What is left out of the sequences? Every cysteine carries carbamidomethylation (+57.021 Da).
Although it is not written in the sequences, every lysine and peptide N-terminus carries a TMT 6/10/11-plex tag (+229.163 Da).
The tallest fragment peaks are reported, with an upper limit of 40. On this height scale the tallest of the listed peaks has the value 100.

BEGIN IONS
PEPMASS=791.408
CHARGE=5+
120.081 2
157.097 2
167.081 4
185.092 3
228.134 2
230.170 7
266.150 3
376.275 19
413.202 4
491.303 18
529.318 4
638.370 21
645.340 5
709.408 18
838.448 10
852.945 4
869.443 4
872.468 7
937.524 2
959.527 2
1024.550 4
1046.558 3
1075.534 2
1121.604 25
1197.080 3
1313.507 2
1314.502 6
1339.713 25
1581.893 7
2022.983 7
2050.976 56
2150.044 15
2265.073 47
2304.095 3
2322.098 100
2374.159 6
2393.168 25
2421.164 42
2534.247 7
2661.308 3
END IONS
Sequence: LESLSAESHRPPGNCGEVN[Deamidated]GVIAGVAPSVEAFDK, 0.80 / LESLSAESHRPPGNCGEVNGVIAGVAPSVEAFDK with an M+1 precursor, 0.10
The 1 Da shift has two readings: isotope or deamidation.
Species: Homo sapiens
Fragment assignments, taking the likeliest candidate: 376.275: y(1) | 491.303: y(2) | 638.370: y(3) | 709.408: y(4) | 838.448: y(5) | 937.524: y(6) | 1024.550: y(7) | 1121.604: y(8) | 959.527: b(7) | 1046.558: b(8) | 1339.713: b(10) | 852.945: b(14)++ | 2050.976: b(17) | 2150.044: b(18) | 1075.534: b(18)++ | 2265.073: b(19) | 2322.098: b(20) | 2421.164: b(21) | 2534.247: b(22) | 2304.095: b(20)-H2O | 2022.983: a(17) | 2393.168: a(21) | 157.097: int(GV) | 167.081: int(PS-H2O) | 185.092: int(PS) | 228.134: int(AGV) | 413.202: int(PSVE) | 120.081: imm. F | 230.170: cleaved tag

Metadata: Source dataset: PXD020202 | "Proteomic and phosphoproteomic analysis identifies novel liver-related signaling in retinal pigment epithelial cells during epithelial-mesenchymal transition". Sample species: Homo sapiens. Sample conditions: strain: hiPSC-derived retinal pigment epithelium (from IMR-90 fibroblast iPSCs); material: cells. Cleavage enzyme: trypsin. Instrument: Q Exactive. Fragments with a clear isotope pattern were recalculated as singly charged ions.